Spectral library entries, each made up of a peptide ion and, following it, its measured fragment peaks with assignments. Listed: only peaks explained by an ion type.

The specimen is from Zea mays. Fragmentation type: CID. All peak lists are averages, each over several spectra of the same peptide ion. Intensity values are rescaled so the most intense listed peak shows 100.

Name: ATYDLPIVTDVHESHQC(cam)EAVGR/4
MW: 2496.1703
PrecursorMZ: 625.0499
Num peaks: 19
279.09 12 YD internal
380.14 11 TYD internal
392.18 9 YDL internal
451.17 15 b4
575.26 10 y15 3+
645.30 100 y17 3+
655.28 15 y11 2+
683.00 15 y18 3+
691.31 10 y6
704.81 12 y12 2+
705.31 13 y12 2+ isotope
762.32 15 y13 2+
812.85 45 y14 2+
819.37 10 y7
862.38 55 y15 2+
918.92 23 y16 2+
956.42 8 y8
967.45 47 y17 2+
1043.46 7 y9
Confidence in the match: 99%

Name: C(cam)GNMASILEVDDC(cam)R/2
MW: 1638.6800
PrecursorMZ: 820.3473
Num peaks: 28
332.10 43 b3
335.14 16 y2
435.14 12 a4
450.17 9 y3
463.14 34 b4
506.18 15 a5
517.15 19 b5-NH3
534.17 40 b5
565.20 44 y4
603.19 16 b6-H2O
604.18 19 b6-NH3
621.20 21 b6
664.26 49 y5
706.29 9 a7
716.28 27 b7-H2O
717.27 23 b7-H2O isotope
734.29 21 b7
793.30 79 y6
811.33 21 precursor-H2O 2+
811.83 34 precursor-NH3 2+
830.35 12 b8-NH3
847.37 17 b8
906.39 100 y7
976.41 13 b9
1019.47 36 y8
1075.48 8 b10
1106.50 62 y9
1177.54 41 y10
Confidence in the match: 99%

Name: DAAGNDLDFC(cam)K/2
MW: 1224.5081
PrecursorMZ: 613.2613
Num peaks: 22
187.07 6 b2
287.09 5 GND internal
307.14 16 y2
358.13 8 AGND internal
454.21 25 y3
484.71 4 y8 2+
511.22 6 y9-H2O 2+
520.22 10 y9 2+
527.17 5 b6-NH3
544.19 6 b6
569.23 49 y4
604.74 6 precursor-NH3 2+
640.25 4 b7-NH3
682.31 35 y5
772.30 6 b8
797.34 45 y6
894.35 5 y7-NH3
911.38 33 y7
951.38 11 y8-NH3
968.40 100 y8
1022.41 7 y9-NH3
1039.44 59 y9
Confidence in the match: 99%

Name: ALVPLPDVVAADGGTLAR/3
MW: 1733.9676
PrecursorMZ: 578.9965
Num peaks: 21
213.08 13 PD internal
284.19 10 b3
312.15 26 PDV internal
411.22 12 PDVV internal
423.22 30 PLPD internal
460.28 21 y4
482.26 7 PDVVA internal
517.30 23 y5
574.33 76 y6
621.32 40 y13 2+
671.33 10 y7-H2O
689.35 100 y7
706.40 13 b7
760.38 98 y8
777.48 9 a8
805.47 26 b8
813.41 9 y9-H2O
831.42 100 y9
930.48 32 y10
1144.58 11 y12
1241.64 17 y13
Confidence in the match: 99%